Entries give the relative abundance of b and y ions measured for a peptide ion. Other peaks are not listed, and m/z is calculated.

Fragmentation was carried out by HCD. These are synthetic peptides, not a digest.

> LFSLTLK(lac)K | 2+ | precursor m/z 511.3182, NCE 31
147.113	18	y1
261.160	32	b2
337.726	1	y5++
347.229	34	y2
348.192	12	b3
381.242	1	y6++
454.776	1	y7++
460.313	13	y3
561.361	27	y4
562.324	1	b5
674.445	14	y5
761.477	100	y6
875.524	1	b7
908.545	18	y7

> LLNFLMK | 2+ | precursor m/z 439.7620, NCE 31
147.113	16	y1
227.175	25	b2
278.153	30	y2
341.218	6	b3
383.220	1	y6++
391.237	19	y3
488.287	6	b4
538.306	14	y4
601.371	1	b5
652.349	100	y5
732.411	1	b6
765.433	56	y6

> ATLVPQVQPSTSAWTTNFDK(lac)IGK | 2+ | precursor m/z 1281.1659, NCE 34
147.113	48	y1
204.134	48	y2
286.176	100	b3
317.218	31	y3
632.361	39	y5
893.473	36	y7
1095.568	51	y9

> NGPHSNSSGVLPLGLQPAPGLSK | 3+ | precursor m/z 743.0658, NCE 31
147.113	23	y1
172.072	86	b2
234.145	15	y2
247.111	1	b5++
251.155	1	y5++
269.124	6	b3
335.200	3	y7++
347.229	1	y3
404.250	5	y4
406.183	3	b4
419.676	19	b9++
469.210	14	b10++
493.215	3	b5
501.303	100	y5
525.752	3	b11++
572.340	10	y6
574.278	18	b12++
589.351	29	y12++
607.258	2	b6
630.820	2	b13++
645.893	2	y13++
659.331	17	b14++
669.393	98	y7
694.290	8	b7
715.873	4	b15++
781.322	4	b8
797.452	11	y8
838.344	51	b9
910.536	9	y9
937.412	86	b10
940.984	2	b20++
967.557	33	y10
1028.563	1	y21++
1041.042	3	b22++
1050.496	56	b11
1080.641	9	y11
1177.694	38	y12
1260.633	1	b13
1290.778	2	y13
1317.655	1	b14

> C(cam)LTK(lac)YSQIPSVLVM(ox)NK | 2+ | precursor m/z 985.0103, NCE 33
147.113	69	y1
261.156	79	y2
408.191	62	y3
507.260	36	y4
620.344	37	y5
903.497	100	y8
1394.735	29	y12

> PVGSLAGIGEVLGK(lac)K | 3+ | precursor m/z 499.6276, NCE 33
147.113	11	y1
197.128	9	b2
254.150	12	b3
259.171	4	y4++
308.705	2	y5++
341.182	12	b4
347.229	24	y2
404.250	100	y3
454.266	15	b5
517.334	88	y4
525.303	11	b6
582.325	34	b7
616.403	44	y5
695.409	9	b8
745.445	15	y6
752.430	6	b9
802.467	69	y7
881.473	15	b10
915.551	2	y8
972.572	4	y9
980.541	3	b11

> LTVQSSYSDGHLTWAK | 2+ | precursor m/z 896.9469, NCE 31
147.113	58	y1
215.139	70	b2
218.150	74	y2
314.207	28	b3
404.229	37	y3
442.266	11	b4
464.238	11	y8++
505.277	25	y4
507.754	2	y9++
529.298	4	b5
588.270	2	b11++
616.330	4	b6
618.361	31	y5
632.801	8	y11++
740.347	22	y13++
755.420	15	y6
779.393	4	b7
789.881	8	y14++
812.441	52	y7
840.405	16	y15++
866.425	1	b8
927.468	24	y8
981.452	9	b9
1014.500	41	y9
1038.474	2	b10
1175.533	11	b11
1177.564	28	y10
1264.596	55	y11
1351.628	100	y12
1389.664	3	b13
1479.686	17	y13
1578.755	2	y14
1646.781	1	b15